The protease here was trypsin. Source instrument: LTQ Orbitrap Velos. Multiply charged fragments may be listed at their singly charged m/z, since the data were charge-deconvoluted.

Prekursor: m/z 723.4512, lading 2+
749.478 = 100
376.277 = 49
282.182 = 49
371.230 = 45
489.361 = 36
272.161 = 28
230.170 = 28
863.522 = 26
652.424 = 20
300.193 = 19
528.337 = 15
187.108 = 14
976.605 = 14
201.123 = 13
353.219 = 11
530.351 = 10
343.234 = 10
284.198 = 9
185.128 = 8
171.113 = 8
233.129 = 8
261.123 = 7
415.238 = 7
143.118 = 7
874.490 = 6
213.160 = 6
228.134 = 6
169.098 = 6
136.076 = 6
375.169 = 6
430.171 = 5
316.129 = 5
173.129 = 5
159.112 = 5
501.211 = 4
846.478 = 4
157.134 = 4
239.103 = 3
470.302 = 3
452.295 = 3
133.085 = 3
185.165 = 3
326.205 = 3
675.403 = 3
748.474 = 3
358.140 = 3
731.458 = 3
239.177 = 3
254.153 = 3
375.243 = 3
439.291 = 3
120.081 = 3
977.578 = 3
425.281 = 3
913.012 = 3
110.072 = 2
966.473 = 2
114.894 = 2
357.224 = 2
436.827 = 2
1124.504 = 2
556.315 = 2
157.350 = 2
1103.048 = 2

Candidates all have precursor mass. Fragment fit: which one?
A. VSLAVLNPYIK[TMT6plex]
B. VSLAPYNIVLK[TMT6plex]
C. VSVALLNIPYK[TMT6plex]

A, VSLAVLNPYIK[TMT6plex]. Count of matched b and y ions: 10 for A, 5 for B and 6 for C.

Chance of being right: 0.99
Peak identities: y4 = 749.478, y1 = 376.277, b3-H2O = 282.182, b4 = 371.230, y2 = 489.361, internal-SLA = 272.161, tag ion = 230.170, y5 = 863.522, y3 = 652.424, b3 = 300.193, b2 = 187.108, y6 = 976.605, internal-SL = 201.123, b4-H2O = 353.219, a4 = 343.234, internal-LAV = 284.198, internal-LA = 185.128, internal-AV = 171.113, internal-PY-CO = 233.129, internal-PY = 261.123, internal-AV-CO = 143.118, internal-VL = 213.160, internal-LN = 228.134, b2-H2O = 169.098, Y immonium = 136.076, internal-NPY = 375.169, internal-SL-CO = 173.129, a2 = 159.112, internal-LA-CO = 157.134, b5 = 470.302, internal-VL-CO = 185.165